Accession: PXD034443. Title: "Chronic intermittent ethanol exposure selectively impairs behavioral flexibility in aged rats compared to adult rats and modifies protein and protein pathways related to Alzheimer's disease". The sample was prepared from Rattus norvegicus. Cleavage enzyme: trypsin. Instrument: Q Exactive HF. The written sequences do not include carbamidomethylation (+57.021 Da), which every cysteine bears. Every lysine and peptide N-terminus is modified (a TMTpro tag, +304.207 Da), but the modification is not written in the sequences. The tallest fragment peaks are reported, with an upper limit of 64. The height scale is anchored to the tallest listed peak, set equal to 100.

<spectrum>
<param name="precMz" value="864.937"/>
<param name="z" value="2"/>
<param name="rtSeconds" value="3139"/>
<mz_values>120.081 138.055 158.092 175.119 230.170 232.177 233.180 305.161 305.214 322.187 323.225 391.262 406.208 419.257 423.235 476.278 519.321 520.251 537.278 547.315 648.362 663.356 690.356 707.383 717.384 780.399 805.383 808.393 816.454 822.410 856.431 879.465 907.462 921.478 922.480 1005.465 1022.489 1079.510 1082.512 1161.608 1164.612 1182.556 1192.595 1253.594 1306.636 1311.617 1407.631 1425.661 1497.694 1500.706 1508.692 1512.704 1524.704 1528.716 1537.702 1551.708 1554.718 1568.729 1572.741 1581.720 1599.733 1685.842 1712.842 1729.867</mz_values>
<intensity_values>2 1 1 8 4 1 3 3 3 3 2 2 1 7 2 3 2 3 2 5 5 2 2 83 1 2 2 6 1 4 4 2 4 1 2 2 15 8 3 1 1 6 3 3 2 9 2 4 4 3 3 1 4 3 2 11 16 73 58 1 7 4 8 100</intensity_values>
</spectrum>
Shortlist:
#1 NGATCVDGLNTFR - 0.99
Modifications: only the fixed ones; Elemental formula: C66[13C]7H118N20[15N]2O24S; Intensity explained: 37%; Precursor neutral mass: 1727.859 Da; Stretches of unproven order: none
Fragment ions: 120.081 [Imm-F] | 158.092 [y1-NH3] | 175.119 [y1] | 305.161 [y2-NH3] | 305.214 [cleaved tag] | 322.187 [y2] | 391.262 [a1] | 406.208 [y3-NH3] | 419.257 [b1] | 423.235 [y3] | 476.278 [b2] | 519.321 [a3] | 520.251 [y4-NH3] | 537.278 [y4] | 547.315 [b3] | 648.362 [b4] | 690.356 [y6-NH3] | 707.383 [y6] | 780.399 [a5] | 805.383 [y7-NH3] | 808.393 [b5] | 822.410 [y7] | 879.465 [a6] | 907.462 [b6] | 921.478 [y8] | 1005.465 [b7-NH3] | 1022.489 [b7] | 1079.510 [b8] | 1182.556 [y10] | 1192.595 [b9] | 1253.594 [y11] | 1306.636 [b10]